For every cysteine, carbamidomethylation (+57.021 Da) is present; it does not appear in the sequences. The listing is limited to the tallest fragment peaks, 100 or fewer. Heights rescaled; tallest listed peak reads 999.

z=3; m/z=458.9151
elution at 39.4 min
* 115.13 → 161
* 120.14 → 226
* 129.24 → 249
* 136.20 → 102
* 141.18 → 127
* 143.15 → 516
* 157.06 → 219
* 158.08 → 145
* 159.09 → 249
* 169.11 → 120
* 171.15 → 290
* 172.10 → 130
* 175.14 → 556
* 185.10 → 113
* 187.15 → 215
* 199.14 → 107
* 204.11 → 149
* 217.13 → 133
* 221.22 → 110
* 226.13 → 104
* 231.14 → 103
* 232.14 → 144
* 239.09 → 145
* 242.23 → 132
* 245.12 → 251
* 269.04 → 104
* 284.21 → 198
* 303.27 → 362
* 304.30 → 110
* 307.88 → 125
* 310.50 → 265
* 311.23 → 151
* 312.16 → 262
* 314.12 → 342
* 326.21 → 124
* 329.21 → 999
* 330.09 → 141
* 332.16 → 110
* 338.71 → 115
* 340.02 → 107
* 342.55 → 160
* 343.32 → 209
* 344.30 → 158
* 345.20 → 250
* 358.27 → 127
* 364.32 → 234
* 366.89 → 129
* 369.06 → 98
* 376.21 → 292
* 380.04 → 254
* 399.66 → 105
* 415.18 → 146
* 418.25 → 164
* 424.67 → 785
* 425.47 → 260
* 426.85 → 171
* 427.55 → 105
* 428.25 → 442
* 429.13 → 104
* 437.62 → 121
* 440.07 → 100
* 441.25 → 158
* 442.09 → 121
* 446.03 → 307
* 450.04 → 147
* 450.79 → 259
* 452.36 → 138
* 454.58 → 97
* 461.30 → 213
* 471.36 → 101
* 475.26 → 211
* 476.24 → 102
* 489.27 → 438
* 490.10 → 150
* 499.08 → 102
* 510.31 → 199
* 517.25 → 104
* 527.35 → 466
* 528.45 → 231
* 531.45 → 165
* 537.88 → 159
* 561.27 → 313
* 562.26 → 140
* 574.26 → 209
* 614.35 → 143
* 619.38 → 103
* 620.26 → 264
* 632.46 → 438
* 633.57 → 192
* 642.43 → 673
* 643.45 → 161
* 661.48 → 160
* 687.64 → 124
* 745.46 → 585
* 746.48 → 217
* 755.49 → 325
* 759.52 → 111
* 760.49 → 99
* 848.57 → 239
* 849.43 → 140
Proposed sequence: HTHIMLDVVPGR, 0.99
Modifications: none; Matched intensity: 31%; Order taken from the database: none
Explained peaks:
| m/z | ion |
|---|---|
| 175.14 | y1 |
| 232.14 | y2 |
| 239.09 | b2 |
| 312.16 | y3-NH3 |
| 329.21 | y3 |
| 376.21 | b3 |
| 424.67 | b7^2 |
| 428.25 | y4 |
| 429.13 | y4 isotope |
| 489.27 | b4 |
| 490.10 | b4 isotope |
| 510.31 | y5-NH3 |
| 527.35 | y5 |
| 619.38 | y11^2 |
| 620.26 | b5 |
| 642.43 | y6 |
| 643.45 | y6 isotope |
| 755.49 | y7 |

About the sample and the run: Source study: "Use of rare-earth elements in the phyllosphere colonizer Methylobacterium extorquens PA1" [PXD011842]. Organism: Methylorubrum extorquens PA1. Protease for the digest: trypsin. Instrument: Orbitrap Fusion; fragmentation: HCD. MS2 resolution: low (0.5 m/z tolerance).